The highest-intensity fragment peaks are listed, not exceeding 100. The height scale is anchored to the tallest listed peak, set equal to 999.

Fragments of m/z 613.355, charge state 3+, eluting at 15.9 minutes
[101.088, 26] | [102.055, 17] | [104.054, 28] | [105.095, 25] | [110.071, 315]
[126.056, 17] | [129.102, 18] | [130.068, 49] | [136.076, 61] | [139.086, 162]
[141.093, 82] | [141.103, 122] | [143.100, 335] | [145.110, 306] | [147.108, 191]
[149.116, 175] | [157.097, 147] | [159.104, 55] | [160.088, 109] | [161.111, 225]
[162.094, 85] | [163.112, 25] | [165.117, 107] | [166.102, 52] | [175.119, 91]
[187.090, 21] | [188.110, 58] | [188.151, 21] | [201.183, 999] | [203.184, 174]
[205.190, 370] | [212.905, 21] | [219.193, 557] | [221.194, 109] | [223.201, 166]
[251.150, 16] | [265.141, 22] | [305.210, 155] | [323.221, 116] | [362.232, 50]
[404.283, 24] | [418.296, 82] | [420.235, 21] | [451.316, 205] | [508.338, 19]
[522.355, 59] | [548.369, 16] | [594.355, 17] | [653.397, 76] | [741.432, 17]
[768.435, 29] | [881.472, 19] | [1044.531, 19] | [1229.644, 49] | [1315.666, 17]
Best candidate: [+304.2054]-GK[+304.2054]FEDMAK[+304.2054] (0.90)
Modifications: an iTRAQ 8-plex tag on the N-terminus, an iTRAQ 8-plex tag on K2 and an iTRAQ 8-plex tag on K8
Calculated mass: 1837.0536 Da
Matched intensity: 10%
Bond coverage: 6 of 7
Annotation:
ion	m/z
y1	451.316
intact tag	305.210
y3	653.397
y2	522.355
b1	362.232
y4	768.435
immonium M	104.054
y6	1044.531
immonium E	102.055

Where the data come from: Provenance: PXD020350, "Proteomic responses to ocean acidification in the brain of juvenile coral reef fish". This one is from Acanthochromis polyacanthus. Sample details: material: whole brain; time: juvenile, 5 weeks old; extract: protein, tryptic peptides, SCX fractionated; mixed channels: control and elevated CO2 (short-term, long-term, inter-generational) for sensitive and tolerant parental phenotypes. Digestion protease: trypsin. These spectra were measured on Q Exactive HF.